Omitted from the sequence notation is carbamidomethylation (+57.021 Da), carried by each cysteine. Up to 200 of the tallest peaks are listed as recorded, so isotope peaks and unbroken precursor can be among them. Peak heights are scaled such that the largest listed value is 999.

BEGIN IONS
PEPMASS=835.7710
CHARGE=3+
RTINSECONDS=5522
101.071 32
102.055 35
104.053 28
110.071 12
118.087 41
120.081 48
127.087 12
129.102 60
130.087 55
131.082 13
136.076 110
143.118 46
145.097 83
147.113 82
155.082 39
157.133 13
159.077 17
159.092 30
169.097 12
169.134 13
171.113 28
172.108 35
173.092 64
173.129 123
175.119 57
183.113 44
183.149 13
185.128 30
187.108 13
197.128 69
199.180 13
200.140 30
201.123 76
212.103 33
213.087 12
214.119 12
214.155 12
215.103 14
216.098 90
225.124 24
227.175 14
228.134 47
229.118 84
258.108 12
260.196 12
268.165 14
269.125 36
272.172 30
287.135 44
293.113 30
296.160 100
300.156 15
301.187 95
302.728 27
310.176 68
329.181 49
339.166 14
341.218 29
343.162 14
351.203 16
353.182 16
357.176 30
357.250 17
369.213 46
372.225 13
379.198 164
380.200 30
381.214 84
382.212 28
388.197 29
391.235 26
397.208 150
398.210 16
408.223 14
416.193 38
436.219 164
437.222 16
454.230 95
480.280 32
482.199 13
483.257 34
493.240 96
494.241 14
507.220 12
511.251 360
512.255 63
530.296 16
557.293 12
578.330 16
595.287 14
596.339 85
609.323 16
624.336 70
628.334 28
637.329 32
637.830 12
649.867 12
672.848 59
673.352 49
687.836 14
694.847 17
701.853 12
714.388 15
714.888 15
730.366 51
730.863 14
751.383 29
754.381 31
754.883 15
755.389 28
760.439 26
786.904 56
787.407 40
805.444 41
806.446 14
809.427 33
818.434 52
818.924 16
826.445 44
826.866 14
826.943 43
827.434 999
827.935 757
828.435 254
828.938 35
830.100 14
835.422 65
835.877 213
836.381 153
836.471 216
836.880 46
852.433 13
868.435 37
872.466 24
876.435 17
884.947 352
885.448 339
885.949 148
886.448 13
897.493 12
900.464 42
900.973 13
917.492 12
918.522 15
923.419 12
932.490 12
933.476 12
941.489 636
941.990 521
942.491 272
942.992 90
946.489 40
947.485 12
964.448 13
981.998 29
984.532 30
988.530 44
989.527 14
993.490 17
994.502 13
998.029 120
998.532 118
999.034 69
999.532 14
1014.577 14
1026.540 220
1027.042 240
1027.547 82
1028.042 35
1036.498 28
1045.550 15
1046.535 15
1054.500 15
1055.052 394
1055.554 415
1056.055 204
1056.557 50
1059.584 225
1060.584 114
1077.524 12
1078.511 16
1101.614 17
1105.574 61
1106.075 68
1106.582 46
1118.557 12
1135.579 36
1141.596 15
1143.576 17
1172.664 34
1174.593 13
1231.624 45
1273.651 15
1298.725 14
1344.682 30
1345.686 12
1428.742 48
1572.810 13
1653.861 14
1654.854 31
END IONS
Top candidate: (pyro)-QIATGGIIDPEESHRLPVEVAYK - 99%
Mods: cyclisation to pyroglutamate on the N-terminus
Precursor mass error: +0.0 ppm
Bonds covered: 17 of 22
Protein's organism: Homo sapiens
Residues whose order the peaks leave open: Q1-I2, P10-E11, S13-R15, P17-V18
Peaks accounted for: 101.071 Imm-Q, 102.055 Imm-E, 110.071 Imm-H, 129.102 y1-H2O+, 130.087 y1-NH3+, 131.082 int(TG-CO), 136.076 Imm-Y, 143.118 int(GI-CO), 145.097 int(AT-CO), 147.113 y1+, 155.082 int(AT-H2O), 157.133 int(IA-CO), 159.077 int(TG), 171.113 int(GI), 173.092 int(AT), 185.128 int(IA), 197.128 a2+, 199.180 int(II-CO), 201.123 int(ID-CO), 213.087 int(DP), 216.098 int(TGG), 225.124 b2+, 227.175 int(II), 228.134 int(GGI), 229.118 int(ID), 268.165 a3+, 287.135 int(ATGG), 296.160 b3+, 300.156 int(EVA), 310.176 y2+, 329.181 int(TGGI), 341.218 int(GGII), 369.213 a4+, 379.198 b4-H2O+, 380.200 b4-H2O+ M+1, 381.214 y3+, 397.208 b4+, 398.210 b4+ M+1, 436.219 b5-H2O+, 437.222 b5-H2O+ M+1, 454.230 b5+, 480.280 y4+, 483.257 a6+, 493.240 b6-H2O+, 494.241 b6-H2O+ M+1, 511.251 b6+, 512.255 b6+ M+1, 596.339 a7+, 609.323 y5+, 624.336 b7+, 649.867 y11++, 714.388 y12++, 714.888 y12++ M+1, 805.444 y7+, 806.446 y7+ M+1, 818.434 y14-H2O++, 818.924 y14-NH3++, 827.434 y14++, 827.935 y14++ M+1, 828.435 y14++ M+2, 828.938 y14++ M+3, 830.100 precursor-NH3+++, 876.435 y15-NH3++, 884.947 y15++, 885.448 y15++ M+1, 885.949 y15++ M+2, 886.448 y15++ M+3, 918.522 y8+, 941.489 y16++, 941.990 y16++ M+1, 942.491 y16++ M+2, 942.992 y16++ M+3, 998.029 y17++, 998.532 y17++ M+1, 999.034 y17++ M+2, 999.532 y17++ M+3, 1026.540 y18++, 1027.042 y18++ M+1, 1027.547 y18++ M+2, 1028.042 y18++ M+3, 1046.535 y19-NH3++, 1055.052 y19++, 1055.554 y19++ M+1, 1056.055 y19++ M+2, 1056.557 y19++ M+3, 1105.574 y20++, 1106.075 y20++ M+1, 1106.582 y20++ M+2, 1298.725 y11+, 1653.861 y14+

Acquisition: Species: Homo sapiens. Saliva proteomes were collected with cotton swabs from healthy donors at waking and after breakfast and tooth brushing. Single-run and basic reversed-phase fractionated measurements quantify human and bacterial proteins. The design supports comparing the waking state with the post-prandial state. Fragment ions were generated by HCD.